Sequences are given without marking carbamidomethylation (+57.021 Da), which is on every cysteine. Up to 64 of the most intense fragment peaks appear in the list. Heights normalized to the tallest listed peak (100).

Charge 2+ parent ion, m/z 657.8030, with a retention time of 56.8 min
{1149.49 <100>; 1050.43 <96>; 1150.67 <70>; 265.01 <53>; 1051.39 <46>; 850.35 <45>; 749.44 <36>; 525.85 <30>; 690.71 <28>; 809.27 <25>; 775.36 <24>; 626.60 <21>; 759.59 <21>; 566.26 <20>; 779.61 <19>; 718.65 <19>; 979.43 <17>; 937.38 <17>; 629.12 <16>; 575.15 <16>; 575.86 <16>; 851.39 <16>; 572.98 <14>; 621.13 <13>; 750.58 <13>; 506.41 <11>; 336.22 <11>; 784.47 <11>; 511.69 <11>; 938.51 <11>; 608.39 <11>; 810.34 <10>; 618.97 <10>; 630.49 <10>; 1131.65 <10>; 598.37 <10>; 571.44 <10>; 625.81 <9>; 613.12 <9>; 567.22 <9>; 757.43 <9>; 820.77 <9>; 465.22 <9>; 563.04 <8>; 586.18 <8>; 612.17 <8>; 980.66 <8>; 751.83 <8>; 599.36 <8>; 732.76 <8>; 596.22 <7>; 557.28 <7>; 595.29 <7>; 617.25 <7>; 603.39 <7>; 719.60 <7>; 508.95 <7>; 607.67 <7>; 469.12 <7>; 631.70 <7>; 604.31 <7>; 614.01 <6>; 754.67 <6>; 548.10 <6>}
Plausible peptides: {"DGYETSRQIVM(+15.99)": "confident"}
PTMs: oxidation on M11; Molecular formula: C54H87N15O21S; Monoisotopic mass: 1313.5922 Da; Precursor error: -0.5 ppm; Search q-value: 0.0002; Protein's organism: Schizosaccharomyces pombe; Precursor neutral mass: 1313.591 Da; Residues the ladder does not order: D1-Y3, S6-R7
What each peak is: {"y(2)": 265.01, "b(4)": 465.22, "b(8)(2+)": 469.12, "b(9)(2+)": 525.85, "b(5)-H2O": 548.10, "b(5) or b(10)-H2O(2+)": 566.26, "y(6)": 749.44, "y(6) iso1": 750.58, "b(7)": 809.27, "b(7) iso1": 810.34, "y(7)": 850.35, "y(7) iso1": 851.39, "b(8)": 937.38, "b(8) iso1": 938.51, "y(8)": 979.43, "b(9)": 1050.43, "b(9) iso1": 1051.39, "b(10)": 1149.49, "b(10) iso1": 1150.67}

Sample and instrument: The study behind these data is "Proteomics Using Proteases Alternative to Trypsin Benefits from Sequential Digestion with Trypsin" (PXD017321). The biological material was derived from Schizosaccharomyces pombe OY26. These are CID spectra acquired on LTQ Orbitrap Elite. Fragment tolerance: 0.5 m/z.